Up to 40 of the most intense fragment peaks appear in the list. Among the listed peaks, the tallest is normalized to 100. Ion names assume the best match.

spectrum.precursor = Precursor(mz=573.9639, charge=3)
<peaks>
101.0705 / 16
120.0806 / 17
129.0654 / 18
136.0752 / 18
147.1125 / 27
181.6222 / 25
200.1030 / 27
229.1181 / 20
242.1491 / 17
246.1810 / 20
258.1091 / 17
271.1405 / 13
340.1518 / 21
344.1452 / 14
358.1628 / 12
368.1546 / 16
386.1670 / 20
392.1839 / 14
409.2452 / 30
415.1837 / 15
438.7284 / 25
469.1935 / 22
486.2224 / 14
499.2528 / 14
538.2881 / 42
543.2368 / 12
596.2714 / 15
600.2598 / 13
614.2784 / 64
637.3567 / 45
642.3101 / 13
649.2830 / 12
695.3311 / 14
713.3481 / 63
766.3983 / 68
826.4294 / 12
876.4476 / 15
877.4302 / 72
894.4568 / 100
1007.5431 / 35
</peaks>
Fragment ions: {"y1": 147.1125, "y2": 246.1810, "y3": 409.2452, "y4": 538.2881, "y5": 637.3567, "y6": 766.3983, "y7": 894.4568, "y8": 1007.5431, "b2": 129.0654, "b3": 200.1030, "b4": 271.1405, "b5": 386.1670, "b6": 499.2528, "b7": 614.2784, "b8": 713.3481, "b9": 826.4294, "y7-H2O": 876.4476, "y7-NH3": 877.4302, "y7-H2O++": 438.7284, "b5-H2O": 368.1546, "b7-H2O": 596.2714, "b8-H2O": 695.3311, "a2": 101.0705, "int N[Deamidated]L": 229.1181, "int IQ": 242.1491, "int QE": 258.1091, "int EVE-H2O": 340.1518, "int N[Deamidated]LD": 344.1452, "int EVE": 358.1628, "int VEY": 392.1839, "int AN[Deamidated]LD": 415.1837, "int QEVE": 486.2224, "Y immonium": 136.0752}
Call: AGAAN[Deamidated]LDVIQEVEYVK
Conf.: 98%
Mods: deamidation on N5 | Mass error: -1.6 ppm | Matched intensity: 89% | Backbone bonds with an ion: 14 of 15 | Stretches of unproven order: A1-G2

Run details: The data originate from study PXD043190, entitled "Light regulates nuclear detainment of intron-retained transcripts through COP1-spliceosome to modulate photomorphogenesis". The analysed material came from Arabidopsis thaliana. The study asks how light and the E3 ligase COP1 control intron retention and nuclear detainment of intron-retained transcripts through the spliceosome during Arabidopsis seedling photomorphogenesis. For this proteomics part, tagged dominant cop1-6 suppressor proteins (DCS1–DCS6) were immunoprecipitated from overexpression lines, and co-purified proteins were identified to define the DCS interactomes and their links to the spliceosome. Sample details: genotype: DCS2 overexpression (YFP tag); treatment: immunoprecipitation bait DCS2 (YFP tag). The protein sample was treated with trypsin for digestion. Instrument: Orbitrap Fusion, HCD.